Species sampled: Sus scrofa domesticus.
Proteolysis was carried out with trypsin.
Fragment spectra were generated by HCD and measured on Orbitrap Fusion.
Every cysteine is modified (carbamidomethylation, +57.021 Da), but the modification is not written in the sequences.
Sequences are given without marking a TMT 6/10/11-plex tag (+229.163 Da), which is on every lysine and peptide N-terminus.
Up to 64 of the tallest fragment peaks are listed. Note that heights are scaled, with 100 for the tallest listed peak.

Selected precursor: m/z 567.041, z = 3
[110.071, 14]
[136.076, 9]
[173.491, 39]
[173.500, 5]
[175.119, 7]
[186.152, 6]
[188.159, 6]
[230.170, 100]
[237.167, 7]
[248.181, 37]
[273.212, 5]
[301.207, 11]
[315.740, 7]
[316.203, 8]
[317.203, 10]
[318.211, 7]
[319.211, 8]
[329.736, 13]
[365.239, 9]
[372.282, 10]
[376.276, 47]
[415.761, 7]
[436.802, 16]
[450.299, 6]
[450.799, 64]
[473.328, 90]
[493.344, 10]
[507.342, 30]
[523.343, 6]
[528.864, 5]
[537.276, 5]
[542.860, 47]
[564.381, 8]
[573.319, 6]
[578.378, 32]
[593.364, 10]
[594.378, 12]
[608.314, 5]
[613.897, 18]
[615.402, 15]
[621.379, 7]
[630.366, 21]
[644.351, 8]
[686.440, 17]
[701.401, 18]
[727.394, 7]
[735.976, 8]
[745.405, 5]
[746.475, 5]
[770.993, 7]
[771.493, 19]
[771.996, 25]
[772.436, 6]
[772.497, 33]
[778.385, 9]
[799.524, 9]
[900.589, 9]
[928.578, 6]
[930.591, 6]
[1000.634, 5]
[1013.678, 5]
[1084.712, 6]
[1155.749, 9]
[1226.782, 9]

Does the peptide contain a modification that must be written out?
Modifications to report: none.

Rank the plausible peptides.
AKLELAAAPK
Chance of being right: 0.99
Could also be: none

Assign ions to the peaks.
230.170 [intact tag]; 473.328 [y2]; 450.799 [b4²⁺]; 542.860 [b6²⁺]; 376.276 [y1]; 578.378 [b7²⁺]; 507.342 [b5²⁺]; 613.897 [b8²⁺]; 686.440 [y5]; 615.402 [y4]; 329.736 [b2²⁺]; 301.207 [b1]; 799.524 [y6]; 1226.782 [b8]; 900.589 [b4]; 1155.749 [b7]; 237.167 [y2²⁺]; 1084.712 [b6]; 1013.678 [b5]; 273.212 [a1]